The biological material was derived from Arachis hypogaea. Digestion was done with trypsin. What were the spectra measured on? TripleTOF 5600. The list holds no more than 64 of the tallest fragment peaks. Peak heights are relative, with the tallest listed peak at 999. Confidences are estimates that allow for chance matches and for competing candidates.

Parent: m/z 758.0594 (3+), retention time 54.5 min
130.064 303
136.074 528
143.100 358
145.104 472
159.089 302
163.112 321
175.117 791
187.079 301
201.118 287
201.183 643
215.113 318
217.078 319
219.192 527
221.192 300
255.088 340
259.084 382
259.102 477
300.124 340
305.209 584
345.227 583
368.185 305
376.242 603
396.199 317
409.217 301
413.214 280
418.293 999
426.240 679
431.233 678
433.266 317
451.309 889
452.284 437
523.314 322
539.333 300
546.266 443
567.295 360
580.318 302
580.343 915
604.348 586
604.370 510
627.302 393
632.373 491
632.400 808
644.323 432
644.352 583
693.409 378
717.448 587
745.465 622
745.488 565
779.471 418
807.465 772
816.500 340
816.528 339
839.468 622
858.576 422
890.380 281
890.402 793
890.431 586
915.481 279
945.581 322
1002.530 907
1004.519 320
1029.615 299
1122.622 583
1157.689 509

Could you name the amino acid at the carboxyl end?
It is arginine (R).

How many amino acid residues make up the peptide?
It contains 18 residues.

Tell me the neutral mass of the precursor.
The value is 2271.156 Da, the product of (m/z − 1.00728) and 3.

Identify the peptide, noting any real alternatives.
[+304.2054]-FAGIGGVSEFLGWTDQQR (secure)

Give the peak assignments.
y1 175.117, y3 431.233, b1 452.284, b2 523.314, y4 546.266, b3 580.343, a6 779.471, b6 807.465, y7 890.402, b9 1122.622

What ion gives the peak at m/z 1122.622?
Peak m/z 1122.622 -> b9: the first 9 residues (FAGIGGVSE), charge 1+.

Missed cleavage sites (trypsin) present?
None present.

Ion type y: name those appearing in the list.
y1, y3, y4 and y7.